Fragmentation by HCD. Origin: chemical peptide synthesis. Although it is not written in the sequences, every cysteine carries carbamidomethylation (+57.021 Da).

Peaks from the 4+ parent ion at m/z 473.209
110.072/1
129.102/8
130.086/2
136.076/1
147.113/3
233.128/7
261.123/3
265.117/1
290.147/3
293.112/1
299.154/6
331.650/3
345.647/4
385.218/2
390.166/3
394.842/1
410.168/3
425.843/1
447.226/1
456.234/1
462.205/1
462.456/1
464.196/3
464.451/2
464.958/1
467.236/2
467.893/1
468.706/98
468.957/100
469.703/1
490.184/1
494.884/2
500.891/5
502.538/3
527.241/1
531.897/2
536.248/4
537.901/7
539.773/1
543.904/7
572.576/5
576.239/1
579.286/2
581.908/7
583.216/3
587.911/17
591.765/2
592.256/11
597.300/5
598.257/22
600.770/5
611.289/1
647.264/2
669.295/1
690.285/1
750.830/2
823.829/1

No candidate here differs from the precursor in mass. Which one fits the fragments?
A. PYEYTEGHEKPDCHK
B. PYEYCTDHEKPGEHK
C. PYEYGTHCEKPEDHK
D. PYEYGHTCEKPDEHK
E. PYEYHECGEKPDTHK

Option E. Matches among the b and y ions: 9 for A, 9 for B, 9 for C, 9 for D and 23 for E.

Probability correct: 0.99
Identified fragments:
- 147.113: y1
- 385.218: y3
- 597.300: y5
- 299.154: y5^2+
- 456.234: y8^2+
- 536.248: y9^2+
- 600.770: y10^2+
- 669.295: y11^2+
- 750.830: y12^2+
- 500.891: y12^3+
- 543.904: y13^3+
- 598.257: y14^3+
- 261.123: b2
- 390.166: b3
- 690.285: b5
- 345.647: b5^2+
- 410.168: b6^2+
- 490.184: b7^2+
- 583.216: b9^2+
- 647.264: b10^2+
- 464.196: b11^3+
- 502.538: b12^3+
- 581.908: b14^3+
- 129.102: y1-H2O
- 130.086: y1-NH3
- 579.286: y5-H2O
- 290.147: y5-H2O^2+
- 447.226: y8-H2O^2+
- 527.241: y9-H2O^2+
- 591.765: y10-H2O^2+
- 592.256: y10-NH3^2+
- 233.128: a2
- 468.706: precursor-H2O^4+
- 468.957: precursor-NH3^4+
- 265.117: int. YE-CO
- 293.112: int. YE
- 110.072: imm. H
- 136.076: imm. Y